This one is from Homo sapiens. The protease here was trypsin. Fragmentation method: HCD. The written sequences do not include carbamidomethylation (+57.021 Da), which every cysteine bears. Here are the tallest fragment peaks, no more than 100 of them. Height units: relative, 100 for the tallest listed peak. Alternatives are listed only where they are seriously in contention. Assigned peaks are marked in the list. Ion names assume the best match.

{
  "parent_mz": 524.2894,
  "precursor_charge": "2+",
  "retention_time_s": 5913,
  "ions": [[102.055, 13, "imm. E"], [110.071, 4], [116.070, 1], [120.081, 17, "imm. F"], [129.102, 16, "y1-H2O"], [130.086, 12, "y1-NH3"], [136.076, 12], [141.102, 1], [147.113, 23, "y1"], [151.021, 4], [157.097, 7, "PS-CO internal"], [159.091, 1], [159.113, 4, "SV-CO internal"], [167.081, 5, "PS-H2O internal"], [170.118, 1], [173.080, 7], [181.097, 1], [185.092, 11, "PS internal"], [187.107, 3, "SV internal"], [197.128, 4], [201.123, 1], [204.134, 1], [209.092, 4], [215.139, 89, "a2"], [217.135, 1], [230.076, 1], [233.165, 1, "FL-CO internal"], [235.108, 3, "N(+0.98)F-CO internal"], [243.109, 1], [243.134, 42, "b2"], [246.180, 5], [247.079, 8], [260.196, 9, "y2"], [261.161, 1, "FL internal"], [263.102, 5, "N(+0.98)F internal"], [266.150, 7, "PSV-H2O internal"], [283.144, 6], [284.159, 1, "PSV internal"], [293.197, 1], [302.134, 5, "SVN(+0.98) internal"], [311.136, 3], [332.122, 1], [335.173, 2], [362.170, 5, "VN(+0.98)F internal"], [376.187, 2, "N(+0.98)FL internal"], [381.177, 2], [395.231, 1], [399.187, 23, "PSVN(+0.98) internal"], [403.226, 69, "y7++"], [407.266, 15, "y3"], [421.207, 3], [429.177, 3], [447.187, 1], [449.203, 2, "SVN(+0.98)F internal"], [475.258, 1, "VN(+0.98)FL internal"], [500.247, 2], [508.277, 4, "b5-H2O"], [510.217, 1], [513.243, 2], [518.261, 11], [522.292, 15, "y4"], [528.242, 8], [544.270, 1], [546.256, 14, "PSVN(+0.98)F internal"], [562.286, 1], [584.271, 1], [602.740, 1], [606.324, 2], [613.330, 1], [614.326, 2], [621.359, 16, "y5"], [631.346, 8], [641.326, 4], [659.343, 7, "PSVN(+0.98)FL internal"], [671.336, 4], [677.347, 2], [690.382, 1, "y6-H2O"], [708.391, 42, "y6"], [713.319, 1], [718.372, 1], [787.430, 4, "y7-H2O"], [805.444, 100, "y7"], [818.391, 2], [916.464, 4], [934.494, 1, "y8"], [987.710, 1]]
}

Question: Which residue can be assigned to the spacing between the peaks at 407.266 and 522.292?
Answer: Measured gap 115.026 versus residue mass 115.027: a match to asparagine (N) with deamidation.

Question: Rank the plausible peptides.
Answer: IEPSVN(+0.98)FLK
P(correct): 99%

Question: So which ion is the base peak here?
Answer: Peak at m/z 805.444, assigned y7: the last 7 residues (PSVNFLK), charge 1+.

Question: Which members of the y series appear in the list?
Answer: y1, y2, y3, y4, y5, y6, y7 and y8.